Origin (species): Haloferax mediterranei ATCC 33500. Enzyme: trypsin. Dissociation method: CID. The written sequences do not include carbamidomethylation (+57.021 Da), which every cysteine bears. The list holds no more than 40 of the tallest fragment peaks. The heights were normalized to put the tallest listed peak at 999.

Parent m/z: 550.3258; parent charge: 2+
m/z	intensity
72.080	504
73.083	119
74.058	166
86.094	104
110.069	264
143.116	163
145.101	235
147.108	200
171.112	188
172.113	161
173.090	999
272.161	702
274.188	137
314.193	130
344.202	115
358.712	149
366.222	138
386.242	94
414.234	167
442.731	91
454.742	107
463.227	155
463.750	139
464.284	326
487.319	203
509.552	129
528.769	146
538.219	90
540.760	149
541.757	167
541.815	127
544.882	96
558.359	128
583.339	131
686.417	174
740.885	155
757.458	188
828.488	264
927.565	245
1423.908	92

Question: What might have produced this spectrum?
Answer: TAVAAQAVGIAK (confidence 99%)

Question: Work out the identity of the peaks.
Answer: 173.090 (b2); 272.161 (b3); 72.080 (V immonium); 464.284 (y10^2); 828.488 (y9); 927.565 (y10); 487.319 (y5); 171.112 (int. AV); 757.458 (y8); 686.417 (y7); 414.234 (b5); 143.116 (int. AV-CO); 558.359 (y6); 541.815 (p-NH3^2); 86.094 (L/I immonium)

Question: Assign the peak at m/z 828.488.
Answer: Peak m/z 828.488 -> y9: the last 9 residues (AAQAVGIAK), charge 1+.

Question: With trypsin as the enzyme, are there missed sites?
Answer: None present.

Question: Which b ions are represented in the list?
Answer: b2, b3 and b5.